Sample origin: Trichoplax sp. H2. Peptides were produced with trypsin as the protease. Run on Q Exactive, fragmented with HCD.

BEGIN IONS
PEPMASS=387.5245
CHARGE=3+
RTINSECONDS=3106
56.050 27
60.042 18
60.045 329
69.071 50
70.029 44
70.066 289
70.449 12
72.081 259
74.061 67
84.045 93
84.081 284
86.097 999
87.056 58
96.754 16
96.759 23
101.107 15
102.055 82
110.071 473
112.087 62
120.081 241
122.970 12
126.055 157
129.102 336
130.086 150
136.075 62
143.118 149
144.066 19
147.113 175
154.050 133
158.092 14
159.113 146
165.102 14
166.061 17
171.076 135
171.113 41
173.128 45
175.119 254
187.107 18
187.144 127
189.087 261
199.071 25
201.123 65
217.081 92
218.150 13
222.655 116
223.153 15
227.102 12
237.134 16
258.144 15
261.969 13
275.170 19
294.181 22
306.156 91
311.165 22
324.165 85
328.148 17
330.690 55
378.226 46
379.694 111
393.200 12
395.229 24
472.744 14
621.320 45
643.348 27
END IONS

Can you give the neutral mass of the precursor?
The m/z less the proton mass (1.00728), all multiplied by 3, is 1159.552 Da.

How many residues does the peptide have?
Residue count: 10.

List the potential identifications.
SESVHPETFK
Match confidence: very high
Not ruled out: n/a

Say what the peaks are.
110.071 Imm-H, 129.102 y1-H2O, 60.045 a1, 70.066 Imm-P, 84.081 Imm-K-NH3, 189.087 a2, 72.081 Imm-V, 120.081 Imm-F, 147.113 y1, 130.086 y1-NH3, 379.694 y6²⁺, 84.045 Imm-E-H2O, 217.081 b2, 306.156 internal SVH-H2O, 324.165 internal SVH, 102.055 Imm-E, 74.061 y1²⁺, 621.320 y5, 199.071 b2-H2O, 395.229 y3, 294.181 y2, 311.165 y5²⁺, 328.148 internal PET, 101.107 Imm-K, 472.744 y8²⁺

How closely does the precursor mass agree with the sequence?
The calculated m/z comes out at 387.5243, for an error of +0.6 ppm.

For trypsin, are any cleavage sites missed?
Count: 0.

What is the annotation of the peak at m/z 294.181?
That peak, m/z 294.181, is y2: the last 2 residues (FK), charge 1+.

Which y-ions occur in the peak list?
y1, y2, y3, y5, y6 and y8.